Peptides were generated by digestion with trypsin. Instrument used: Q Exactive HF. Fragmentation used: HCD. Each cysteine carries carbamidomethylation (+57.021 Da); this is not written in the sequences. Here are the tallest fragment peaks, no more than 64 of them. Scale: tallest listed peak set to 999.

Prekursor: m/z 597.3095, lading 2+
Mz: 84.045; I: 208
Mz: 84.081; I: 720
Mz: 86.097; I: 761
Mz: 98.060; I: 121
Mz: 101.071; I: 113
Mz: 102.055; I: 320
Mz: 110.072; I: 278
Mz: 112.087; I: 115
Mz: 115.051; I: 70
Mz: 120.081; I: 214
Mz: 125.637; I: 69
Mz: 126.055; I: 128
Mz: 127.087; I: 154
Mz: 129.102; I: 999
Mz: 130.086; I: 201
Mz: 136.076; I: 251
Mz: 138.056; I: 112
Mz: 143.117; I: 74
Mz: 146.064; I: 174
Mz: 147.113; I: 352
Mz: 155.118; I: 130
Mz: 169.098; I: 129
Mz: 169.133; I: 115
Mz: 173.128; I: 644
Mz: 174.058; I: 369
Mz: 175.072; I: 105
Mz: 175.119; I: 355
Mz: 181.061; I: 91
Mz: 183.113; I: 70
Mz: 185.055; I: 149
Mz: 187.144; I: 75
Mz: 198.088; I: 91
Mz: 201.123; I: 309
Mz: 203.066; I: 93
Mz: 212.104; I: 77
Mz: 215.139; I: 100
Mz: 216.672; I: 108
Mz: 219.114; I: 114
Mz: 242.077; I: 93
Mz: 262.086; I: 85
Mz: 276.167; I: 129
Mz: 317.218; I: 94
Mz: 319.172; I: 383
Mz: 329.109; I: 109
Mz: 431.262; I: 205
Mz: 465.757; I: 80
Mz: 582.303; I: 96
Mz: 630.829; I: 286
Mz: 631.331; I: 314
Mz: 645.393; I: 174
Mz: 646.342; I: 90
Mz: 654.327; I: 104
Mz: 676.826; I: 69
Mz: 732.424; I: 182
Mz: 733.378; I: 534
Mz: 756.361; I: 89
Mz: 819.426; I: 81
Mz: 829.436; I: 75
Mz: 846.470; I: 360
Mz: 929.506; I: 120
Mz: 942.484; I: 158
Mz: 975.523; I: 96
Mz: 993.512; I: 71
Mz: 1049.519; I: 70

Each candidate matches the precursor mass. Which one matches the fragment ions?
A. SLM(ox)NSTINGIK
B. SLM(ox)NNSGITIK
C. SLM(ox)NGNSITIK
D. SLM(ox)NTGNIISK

(A)
Matches among the b and y ions: 8 for A, 5 for B, 5 for C and 5 for D.

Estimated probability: 90%
Interpreted peaks: imm K-NH3 84.08; imm L/I 86.10; y1-H2O 129.10; y1-NH3 130.09; y1 147.11; a2 173.13; b2-H2O 183.11; b2 201.12; y3 317.22; y4 431.26; y6 645.39; y7 732.42; y8-NH3 829.44; y8 846.47; y9-CH4SO 929.51; y9 993.51